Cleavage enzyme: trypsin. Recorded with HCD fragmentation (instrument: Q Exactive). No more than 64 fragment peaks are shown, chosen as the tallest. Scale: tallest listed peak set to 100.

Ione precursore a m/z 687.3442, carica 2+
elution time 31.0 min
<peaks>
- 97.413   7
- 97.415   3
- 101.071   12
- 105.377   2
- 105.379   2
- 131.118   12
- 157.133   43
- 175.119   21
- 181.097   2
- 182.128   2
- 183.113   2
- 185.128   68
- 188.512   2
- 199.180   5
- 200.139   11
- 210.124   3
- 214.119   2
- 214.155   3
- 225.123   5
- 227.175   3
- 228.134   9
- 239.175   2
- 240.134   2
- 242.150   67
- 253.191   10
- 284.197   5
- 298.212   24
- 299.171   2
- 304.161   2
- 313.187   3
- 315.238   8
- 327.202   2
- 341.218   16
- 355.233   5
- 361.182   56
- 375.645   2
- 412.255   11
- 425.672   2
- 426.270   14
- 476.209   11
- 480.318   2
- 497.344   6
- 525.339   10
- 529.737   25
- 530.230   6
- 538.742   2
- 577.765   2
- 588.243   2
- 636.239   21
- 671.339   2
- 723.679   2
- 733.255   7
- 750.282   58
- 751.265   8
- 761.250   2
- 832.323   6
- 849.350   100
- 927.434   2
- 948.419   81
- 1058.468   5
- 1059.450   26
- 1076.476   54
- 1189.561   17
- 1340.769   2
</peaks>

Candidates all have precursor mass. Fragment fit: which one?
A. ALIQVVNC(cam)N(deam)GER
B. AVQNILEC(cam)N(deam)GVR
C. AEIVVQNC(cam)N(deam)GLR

Option A.

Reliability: very high
Peak labels: {"imm(Q)": 101.07, "a2": 157.13, "y1": 175.12, "b2": 185.13, "internal LI-CO": 199.18, "internal QV-CO": 200.14, "internal VN": 214.12, "internal IQ-CO": 214.16, "internal LI": 227.18, "internal QV": 228.13, "internal IQ": 242.15, "b3": 298.21, "y2": 304.16, "internal VVN": 313.19, "internal QVV": 327.20, "internal IQV": 341.22, "internal LIQ": 355.23, "y3": 361.18, "y6 2+": 375.65, "b4": 426.27, "y4": 476.21, "a5": 497.34, "b5": 525.34, "y9-H2O 2+": 529.74, "y9-NH3 2+": 530.23, "y9 2+": 538.74, "y5": 636.24, "y6-NH3": 733.26, "y6": 750.28, "y7-NH3": 832.32, "y7": 849.35, "y8": 948.42, "y9-H2O": 1058.47, "y9-NH3": 1059.45, "y9": 1076.48, "y10": 1189.56}